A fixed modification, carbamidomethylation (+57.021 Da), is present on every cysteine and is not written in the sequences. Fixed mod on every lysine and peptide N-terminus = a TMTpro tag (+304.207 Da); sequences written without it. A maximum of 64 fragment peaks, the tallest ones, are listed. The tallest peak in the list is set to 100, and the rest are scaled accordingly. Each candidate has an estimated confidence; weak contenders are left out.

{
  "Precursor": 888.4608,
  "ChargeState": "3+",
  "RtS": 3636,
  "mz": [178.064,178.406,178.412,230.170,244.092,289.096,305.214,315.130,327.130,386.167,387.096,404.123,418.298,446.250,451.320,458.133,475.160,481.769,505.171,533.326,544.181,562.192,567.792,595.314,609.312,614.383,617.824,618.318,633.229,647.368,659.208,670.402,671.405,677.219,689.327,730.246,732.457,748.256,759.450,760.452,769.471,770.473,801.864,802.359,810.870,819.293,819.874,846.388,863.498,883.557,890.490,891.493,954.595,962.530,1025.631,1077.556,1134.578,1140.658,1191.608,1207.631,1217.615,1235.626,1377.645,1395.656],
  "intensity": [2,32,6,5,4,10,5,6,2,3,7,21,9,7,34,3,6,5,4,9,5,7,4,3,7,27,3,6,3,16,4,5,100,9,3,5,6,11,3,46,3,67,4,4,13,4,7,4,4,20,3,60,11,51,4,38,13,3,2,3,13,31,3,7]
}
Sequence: IDNLMADGTCQDAAIVGYK
Certainty: 0.99
Formula: C102[13C]14H189N25[15N]4O37S2 | Monoisotopic mass: 2662.3592 Da | Bond coverage: 18 of 18 | Source protein: Profilin-1 (PFN1, P07737) | Location: 8-26 | Organism: Homo sapiens | Observed mass: 2662.361 Da | Order taken from the database: none
Identified fragments: 244.092 (internal-QD); 289.096 (internal-CQ); 305.214 (whole tag); 315.130 (internal-QDA); 386.167 (internal-QDAA); 404.123 (internal-CQD); 418.298 (b1); 451.320 (y1); 475.160 (internal-CQDA); 505.171 (internal-TCQD); 533.326 (b2); 614.383 (y2); 647.368 (b3); 671.405 (y3); 732.457 (a4); 760.452 (b4); 770.473 (y4); 863.498 (a5); 883.557 (y5); 891.493 (b5); 954.595 (y6); 962.530 (b6); 1025.631 (y7); 1077.556 (b7); 1134.578 (b8); 1140.658 (y8); 1207.631 (a9); 1217.615 (b9-H2O); 1235.626 (b9); 1377.645 (b10-H2O); 1395.656 (b10)

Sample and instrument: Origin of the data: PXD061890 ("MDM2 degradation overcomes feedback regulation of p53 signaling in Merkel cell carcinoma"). Sampled organism(s): Homo sapiens. Digestion of the proteins employed trypsin. MS2 spectra: HCD, acquired on Orbitrap Fusion Lumos.